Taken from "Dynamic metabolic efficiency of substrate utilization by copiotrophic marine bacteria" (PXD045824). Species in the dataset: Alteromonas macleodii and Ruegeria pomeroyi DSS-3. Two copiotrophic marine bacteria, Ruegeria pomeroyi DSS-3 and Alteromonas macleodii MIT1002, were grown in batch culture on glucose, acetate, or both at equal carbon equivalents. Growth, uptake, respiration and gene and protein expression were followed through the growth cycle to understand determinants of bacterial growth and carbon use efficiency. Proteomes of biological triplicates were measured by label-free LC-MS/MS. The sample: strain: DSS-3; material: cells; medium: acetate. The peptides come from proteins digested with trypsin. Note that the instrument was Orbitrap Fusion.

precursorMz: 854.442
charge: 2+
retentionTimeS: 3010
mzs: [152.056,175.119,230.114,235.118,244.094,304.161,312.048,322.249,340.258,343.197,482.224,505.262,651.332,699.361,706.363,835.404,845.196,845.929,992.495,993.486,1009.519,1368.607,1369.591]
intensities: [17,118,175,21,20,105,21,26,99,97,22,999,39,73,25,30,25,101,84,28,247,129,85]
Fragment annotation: {"y8++": 505.262, "y8": 1009.519, "b2": 230.114, "y1": 175.119, "y2": 304.161, "parent-NH3++": 845.929, "b3": 343.197, "y8-NH3": 992.495, "b6": 699.361, "int(PHSVRE)": 706.363, "int(PH)": 235.118, "int(QD)": 244.094}
Putative peptide: TQLLQDPHSVREER, 0.90
Elemental formula: C71H118N24O25 | Theoretical neutral mass: 1706.8700 Da | Bond coverage: 5 of 13 | Source protein: DNA-binding protein, putative (SPO1583, Q5LT31) | Protein's organism: Ruegeria pomeroyi | Measured neutral mass: 1706.869 Da | Stretches of unproven order: T1-Q2, L4-D6, P7-E12